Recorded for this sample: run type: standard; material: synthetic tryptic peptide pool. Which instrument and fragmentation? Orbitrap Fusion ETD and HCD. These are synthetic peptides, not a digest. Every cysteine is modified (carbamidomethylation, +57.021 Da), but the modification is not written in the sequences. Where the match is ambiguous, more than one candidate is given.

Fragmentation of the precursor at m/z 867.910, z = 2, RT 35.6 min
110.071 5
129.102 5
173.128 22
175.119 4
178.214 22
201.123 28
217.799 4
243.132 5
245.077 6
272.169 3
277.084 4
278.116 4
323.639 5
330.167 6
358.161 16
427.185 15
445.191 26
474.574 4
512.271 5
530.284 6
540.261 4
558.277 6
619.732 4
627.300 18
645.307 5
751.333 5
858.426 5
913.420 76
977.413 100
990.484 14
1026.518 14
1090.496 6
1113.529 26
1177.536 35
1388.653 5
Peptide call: SIEDISLPECTAM[Oxidation]PR (confidence 99%)
PTMs: oxidation on M13
Formula: C71H119N19O27S2
Calculated monoisotopic mass: 1733.7964 Da
Intensity explained: 81%
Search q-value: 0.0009
Measured neutral mass: 1733.805 Da
What each peak is:
mz,ion
977.413,y8
913.420,y8-CH4SO
1177.536,y10
201.123,b2
445.191,b4
1113.529,y10-CH4SO
173.128,a2
627.300,b6-H2O
358.161,int(IED)
427.185,b4-H2O
1090.496,y9
558.277,b5
245.077,int(ED)
530.284,a5
330.167,b3
751.333,y6
243.132,int(IE)
645.307,b6
540.261,b5-H2O
175.119,y1
272.169,y2